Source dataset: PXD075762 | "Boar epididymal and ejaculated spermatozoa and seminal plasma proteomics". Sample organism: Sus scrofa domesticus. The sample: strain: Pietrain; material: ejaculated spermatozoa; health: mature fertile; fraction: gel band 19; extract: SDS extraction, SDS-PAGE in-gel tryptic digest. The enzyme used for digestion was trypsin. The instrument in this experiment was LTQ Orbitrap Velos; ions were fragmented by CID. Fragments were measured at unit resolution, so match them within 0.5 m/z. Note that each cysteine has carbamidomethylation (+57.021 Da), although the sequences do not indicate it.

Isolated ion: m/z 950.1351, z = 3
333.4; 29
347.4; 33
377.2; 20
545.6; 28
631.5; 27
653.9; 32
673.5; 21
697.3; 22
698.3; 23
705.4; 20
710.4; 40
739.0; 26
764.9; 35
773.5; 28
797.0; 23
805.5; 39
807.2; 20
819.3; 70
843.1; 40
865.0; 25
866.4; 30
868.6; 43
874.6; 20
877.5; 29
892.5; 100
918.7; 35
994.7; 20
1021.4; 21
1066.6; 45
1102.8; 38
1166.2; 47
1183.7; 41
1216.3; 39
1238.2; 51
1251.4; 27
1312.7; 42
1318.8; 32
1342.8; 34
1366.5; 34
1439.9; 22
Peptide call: AGPDN[+0.9840]FLKVCGGTTFVYQSSSNVATVK (prob. 0.60); or AGPDNFLKVCGGTTFVYQSSSNVATVK isolated at M+1 (prob. 0.30)
Interpreted peaks for the leading candidate:
333.4; 29 "n/a"
347.4; 33 "y3+"
377.2; 20 "n/a"
545.6; 28 "n/a"
631.5; 27 "y6+"
653.9; 32 "n/a"
673.5; 21 "n/a"
697.3; 22 "n/a"
698.3; 23 "n/a"
705.4; 20 "n/a"
710.4; 40 "b14++"
739.0; 26 "n/a"
764.9; 35 "n/a"
773.5; 28 "n/a"
797.0; 23 "n/a"
805.5; 39 "y8+"
807.2; 20 "n/a"
819.3; 70 "n/a"
843.1; 40 "n/a"
865.0; 25 "n/a"
866.4; 30 "n/a"
868.6; 43 "n/a"
874.6; 20 "y9-H2O+"
877.5; 29 "n/a"
892.5; 100 "y9+"
918.7; 35 "n/a"
994.7; 20 "n/a"
1021.4; 21 "n/a"
1066.6; 45 "n/a"
1102.8; 38 "n/a"
1166.2; 47 "n/a"
1183.7; 41 "y11+"
1216.3; 39 "b23++"
1238.2; 51 "n/a"
1251.4; 27 "b24++"
1312.7; 42 "n/a"
1318.8; 32 "b13+"
1342.8; 34 "b26-H2O++"
1366.5; 34 "n/a"
1439.9; 22 "n/a"